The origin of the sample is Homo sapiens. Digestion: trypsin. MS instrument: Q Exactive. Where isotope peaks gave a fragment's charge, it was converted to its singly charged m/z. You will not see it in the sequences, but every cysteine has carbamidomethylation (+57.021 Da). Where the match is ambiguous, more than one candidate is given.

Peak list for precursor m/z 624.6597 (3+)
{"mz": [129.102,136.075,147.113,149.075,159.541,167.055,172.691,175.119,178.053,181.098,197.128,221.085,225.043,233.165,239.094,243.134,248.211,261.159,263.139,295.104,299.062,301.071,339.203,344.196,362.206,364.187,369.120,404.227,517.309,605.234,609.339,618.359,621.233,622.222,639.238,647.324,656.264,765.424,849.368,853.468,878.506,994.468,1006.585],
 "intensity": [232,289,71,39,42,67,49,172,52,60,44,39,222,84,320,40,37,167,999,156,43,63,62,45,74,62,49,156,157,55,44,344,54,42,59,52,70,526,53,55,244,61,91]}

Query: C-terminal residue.
R, that is, arginine.

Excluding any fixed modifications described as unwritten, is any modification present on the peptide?
No, there is none to report.

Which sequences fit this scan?
AGPDNNSPIQIFTIQTR - firm

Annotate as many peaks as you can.
765.42 y6, 618.36 y5, 878.51 y7, 175.12 y1, 517.31 y4, 404.23 y3, 1006.59 y8, 362.21 IFT internal, 656.26 b7, 339.20 PIQ internal, 994.47 b10, 639.24 b7-17, 849.37 b9-17, 344.20 IFT-18 internal